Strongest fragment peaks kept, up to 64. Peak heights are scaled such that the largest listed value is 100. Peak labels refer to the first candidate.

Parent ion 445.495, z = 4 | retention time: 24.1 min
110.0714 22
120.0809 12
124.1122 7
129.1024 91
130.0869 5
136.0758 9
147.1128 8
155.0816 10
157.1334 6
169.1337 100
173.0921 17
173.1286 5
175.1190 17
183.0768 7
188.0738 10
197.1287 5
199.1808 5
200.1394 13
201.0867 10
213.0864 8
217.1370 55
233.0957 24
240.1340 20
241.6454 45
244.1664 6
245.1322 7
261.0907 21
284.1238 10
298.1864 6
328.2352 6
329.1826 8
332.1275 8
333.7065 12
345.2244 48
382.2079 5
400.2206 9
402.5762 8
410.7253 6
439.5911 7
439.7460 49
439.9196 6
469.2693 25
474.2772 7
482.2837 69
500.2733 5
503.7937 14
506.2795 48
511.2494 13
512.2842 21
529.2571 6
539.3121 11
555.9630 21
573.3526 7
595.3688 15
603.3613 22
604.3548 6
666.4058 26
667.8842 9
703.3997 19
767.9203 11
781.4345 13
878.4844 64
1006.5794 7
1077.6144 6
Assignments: y1 (175.1190); y3 (345.2244); y4 (482.2837); y4++ (241.6454); y5 (595.3688); y5++ (298.1864); y6 (666.4058); y6++ (333.7065); y7 (781.4345); y8 (878.4844); y8++ (439.7460); y9 (1006.5794); y9++ (503.7937); y10 (1077.6144); y10++ (539.3121); y11++ (603.3613); y11+++ (402.5762); y12++ (667.8842); y13++ (703.3997); y13+++ (469.2693); y14++ (767.9203); y14+++ (512.2842); y15+++ (555.9630); b2 (245.1322); a2 (217.1370); internal EA-CO (173.0921); internal EA-H2O (183.0768); internal KA (200.1394); internal EA (201.0867); internal PD (213.0864); internal ME-CO (233.0957); internal ME (261.0907); internal PDA (284.1238); internal KAK (328.2352); internal AEK (329.1826); internal MEA (332.1275); internal AEKA (400.2206); imm H (110.0714)
Peptide call: LMEAEKAKPDALHGLR
ID confidence: 0.99
Matched intensity: 65%; Measured neutral mass: 1777.951 Da; Order not fixed by the main ion series: G14-L15

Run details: Recorded for this sample: run type: standard. Fragmentation: HCD. The sample consists of synthetic peptides.